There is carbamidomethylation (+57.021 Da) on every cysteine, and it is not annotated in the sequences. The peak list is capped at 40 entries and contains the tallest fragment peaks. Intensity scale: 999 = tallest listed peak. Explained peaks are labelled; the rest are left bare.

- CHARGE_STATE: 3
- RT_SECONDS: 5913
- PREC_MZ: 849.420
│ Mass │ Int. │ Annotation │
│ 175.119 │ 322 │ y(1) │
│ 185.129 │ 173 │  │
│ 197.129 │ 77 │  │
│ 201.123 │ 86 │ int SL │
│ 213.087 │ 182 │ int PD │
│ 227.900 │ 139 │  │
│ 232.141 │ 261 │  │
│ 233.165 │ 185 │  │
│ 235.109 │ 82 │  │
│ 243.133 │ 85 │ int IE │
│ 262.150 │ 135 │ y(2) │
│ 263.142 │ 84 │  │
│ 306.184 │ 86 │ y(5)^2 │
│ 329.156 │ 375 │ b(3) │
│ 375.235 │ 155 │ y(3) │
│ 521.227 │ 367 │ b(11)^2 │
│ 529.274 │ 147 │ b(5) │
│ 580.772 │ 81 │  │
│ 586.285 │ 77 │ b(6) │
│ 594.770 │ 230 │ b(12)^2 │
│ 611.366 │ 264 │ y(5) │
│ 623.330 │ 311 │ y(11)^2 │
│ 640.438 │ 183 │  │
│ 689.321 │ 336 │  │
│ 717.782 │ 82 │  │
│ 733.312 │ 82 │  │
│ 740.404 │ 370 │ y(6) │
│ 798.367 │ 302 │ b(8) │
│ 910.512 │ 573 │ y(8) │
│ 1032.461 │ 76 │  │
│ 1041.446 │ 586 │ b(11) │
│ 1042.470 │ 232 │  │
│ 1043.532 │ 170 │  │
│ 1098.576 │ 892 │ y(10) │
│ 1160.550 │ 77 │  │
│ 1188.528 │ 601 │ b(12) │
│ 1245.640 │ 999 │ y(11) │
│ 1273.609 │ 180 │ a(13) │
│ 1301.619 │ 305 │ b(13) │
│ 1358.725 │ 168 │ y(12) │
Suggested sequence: GRN(+0.98)SLGPDAGDFIFGMGIEHVLSR (prob. 95%)
Mods: deamidation on N3
Calculated mass: 2545.2384 Da
Cleavages seen: 14 of 23
Protein: Amidase family protein (MXAN_2852, Q1D8G0)
Taxon: Myxococcus xanthus
Precursor neutral mass: 2545.238 Da

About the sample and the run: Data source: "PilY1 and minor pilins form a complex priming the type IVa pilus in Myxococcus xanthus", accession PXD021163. Taxon: Myxococcus xanthus DK 1622. Sample conditions: strain: DK1622 derivative. The proteins were cleaved with trypsin. Tandem mass spectra were obtained on Q Exactive.